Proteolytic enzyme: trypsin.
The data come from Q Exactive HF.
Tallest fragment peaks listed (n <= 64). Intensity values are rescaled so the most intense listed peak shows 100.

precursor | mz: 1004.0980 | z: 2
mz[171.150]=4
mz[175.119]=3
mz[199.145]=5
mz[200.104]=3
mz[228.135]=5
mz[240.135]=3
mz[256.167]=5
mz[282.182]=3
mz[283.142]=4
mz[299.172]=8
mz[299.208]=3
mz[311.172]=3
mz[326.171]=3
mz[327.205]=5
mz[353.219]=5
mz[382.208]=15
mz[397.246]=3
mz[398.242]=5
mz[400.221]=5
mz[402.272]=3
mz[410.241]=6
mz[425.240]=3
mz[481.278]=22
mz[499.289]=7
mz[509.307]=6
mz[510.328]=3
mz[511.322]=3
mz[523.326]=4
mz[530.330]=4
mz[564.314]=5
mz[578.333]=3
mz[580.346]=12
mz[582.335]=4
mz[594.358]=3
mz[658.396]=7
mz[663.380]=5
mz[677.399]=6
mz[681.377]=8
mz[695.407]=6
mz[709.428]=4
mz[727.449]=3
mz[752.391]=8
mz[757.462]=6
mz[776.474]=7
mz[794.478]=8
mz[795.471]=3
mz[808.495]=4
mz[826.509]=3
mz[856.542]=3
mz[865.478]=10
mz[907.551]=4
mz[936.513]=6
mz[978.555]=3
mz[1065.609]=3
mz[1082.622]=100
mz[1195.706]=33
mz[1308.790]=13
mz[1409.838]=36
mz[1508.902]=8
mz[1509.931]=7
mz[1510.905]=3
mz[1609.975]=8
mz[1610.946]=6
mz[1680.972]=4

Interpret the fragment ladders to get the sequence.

The precursor, m/z 1004.0980 with charge state 2+, has neutral mass 2006.181 Da.

y series read C-terminus first; origin at water plus a proton (19.018):
y(n) 402.272: +383.254 = an unread stretch
y(n) 530.330: +128.058 = Q
y(n) 658.396: +128.066 = Q
y(n) 757.462: +99.066 = V
y(n) 1082.622: +325.160 = an unread stretch
y(n) 1195.706: +113.084 = L/I
y(n) 1308.790: +113.084 = L/I
y(n) 1409.838: +101.048 = T
y(n) 1508.902: +99.064 = V
y(n) 1680.972: +172.070 = a gap that may be A + T (this step gives no order)
MH+ minus the last y ion: 326.22 = an unread stretch

b ladder (N-terminus first), start = proton (1.007):
b2 199.145: +198.138 = a mass that would fit V + V
b3 256.167: +57.022 = G
b4 327.205: +71.038 = A
b5 398.242: +71.037 = A
b6 499.289: +101.047 = T

These singly charged ions give only part of the sequence: [gap 198.138]GAATVTLL[gap 325.160]VQQ[gap 383.254]. L is written for L/I.

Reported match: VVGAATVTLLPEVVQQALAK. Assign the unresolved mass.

198.138 Da is VV, whose residues add up to 198.137.
325.160 Da is PEV, whose residues add up to 325.164.
383.254 Da is ALAK, whose residues add up to 383.253.
The whole peptide comes to 2006.178 Da, against 2006.181 measured.

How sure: 99%
Peak labels: 171.150 a(2)+ | 199.145 b(2)+ | 200.104 internal-QA | 228.135 internal-VQ | 256.167 b(3)+ | 299.172 internal-VGAA | 299.208 a(4)+ | 326.171 internal-PEV | 327.205 b(4)+ | 398.242 b(5)+ | 402.272 y(4)+ | 425.240 internal-PEVV | 481.278 b(6)-H2O+ | 499.289 b(6)+ | 530.330 y(5)+ | 580.346 b(7)-H2O+ | 658.396 y(6)+ | 757.462 y(7)+ | 794.478 b(9)-H2O+ | 907.551 b(10)-H2O+ | 1065.609 y(10)-NH3+ | 1082.622 y(10)+ | 1195.706 y(11)+ | 1308.790 y(12)+ | 1409.838 y(13)+ | 1508.902 y(14)+ | 1609.975 y(15)+ | 1680.972 y(16)+